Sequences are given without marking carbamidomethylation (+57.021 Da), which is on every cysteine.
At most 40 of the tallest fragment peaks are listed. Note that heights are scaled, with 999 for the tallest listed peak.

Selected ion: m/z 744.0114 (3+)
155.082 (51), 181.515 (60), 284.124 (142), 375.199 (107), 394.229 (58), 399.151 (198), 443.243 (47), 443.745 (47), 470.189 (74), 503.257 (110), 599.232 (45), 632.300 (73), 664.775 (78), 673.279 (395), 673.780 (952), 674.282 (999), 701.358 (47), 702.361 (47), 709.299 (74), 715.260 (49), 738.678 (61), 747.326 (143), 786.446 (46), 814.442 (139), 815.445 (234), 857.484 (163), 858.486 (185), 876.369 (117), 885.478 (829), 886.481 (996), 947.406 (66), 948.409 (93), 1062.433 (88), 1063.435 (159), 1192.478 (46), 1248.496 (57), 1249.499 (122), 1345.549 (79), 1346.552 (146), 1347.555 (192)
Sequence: TTVRGEGLAPGEDAEDEGAGGNK
Assignment confidence: 99%
Modified residues: none; Molecular formula: C89H144N28O39; Calculated monoisotopic mass: 2229.0145 Da; Mass error: -1.0 ppm; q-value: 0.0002; From protein: Intraflagellar transport protein 122 homolog (IFT122, H9CTG6)
Assignments: 885.478 [b9] | 673.279 [y14 2+] | 399.151 [internal PGED] | 857.484 [a9] | 747.326 [y8] | 284.124 [internal PGE] | 814.442 [b8] | 876.369 [y9] | 503.257 [y6] | 375.199 [y4] | 948.409 [b20-NH3 2+] | 1062.433 [y11] | 1345.549 [y14] | 470.189 [internal PGEDA] | 632.300 [y7] | 947.406 [y10] | 1248.496 [y13] | 443.243 [b9 2+] | 443.745 [b9 2+ isotope] | 701.358 [b7] | 786.446 [a8] | 599.232 [internal PGEDAE]

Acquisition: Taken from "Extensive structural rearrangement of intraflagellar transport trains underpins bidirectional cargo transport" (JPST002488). Sample organism: Chlamydomonas reinhardtii. Experimental condition: strain: CC-4422 (dhc1b-3, mt+); genotype: dhc1b-3 temperature-sensitive dynein-2 heavy chain mutant; material: cilia; treatment: 34 °C for 10 hours, in situ DSSO cross-linking; medium: Tris-acetate-phosphate (TAP); extract: DSSO cross-linked peptides, size exclusion chromatography fraction; fraction: SEC C4. Peptides were produced with trypsin as the protease. The peptides were measured on Orbitrap Eclipse.